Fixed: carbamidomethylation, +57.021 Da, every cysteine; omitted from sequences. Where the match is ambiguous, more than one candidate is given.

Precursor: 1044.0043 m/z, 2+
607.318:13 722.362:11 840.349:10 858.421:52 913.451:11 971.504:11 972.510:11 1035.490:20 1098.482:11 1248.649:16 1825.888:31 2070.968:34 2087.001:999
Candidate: NFTQFSDLYIHNGDFLR (prob. 0.90)
Modified residues: none
Formula: C96H135N25O28
Calculated mass: 2085.9908 Da
Bonds covered: 5 of 16
From protein: TonB-linked outer membrane protein, SusC/RagA family (SAMN05444388_10926, A0A1M5RVJ0)
Location: 947-963
Protein's organism: Flavobacterium johnsoniae
Neutral mass: 2085.994 Da
Residues whose order the peaks leave open: N1-F2, T3-D7, L8-Y9, H11-N12, G13-R17
Peaks accounted for: 607.318 y5 | 840.349 b7 | 858.421 y7 | 913.451 y15^2 | 971.504 y8 | 972.510 y8 M+1 | 1035.490 p-NH3^2 | 1098.482 b9-H2O | 1825.888 y15 | 2087.001 p

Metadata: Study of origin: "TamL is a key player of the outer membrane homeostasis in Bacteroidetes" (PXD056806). The sample was sourced from Flavobacterium johnsoniae. Sample details: medium: CYE medium. Peptides were generated by digestion with trypsin. The measurements were made on timsTOF Pro.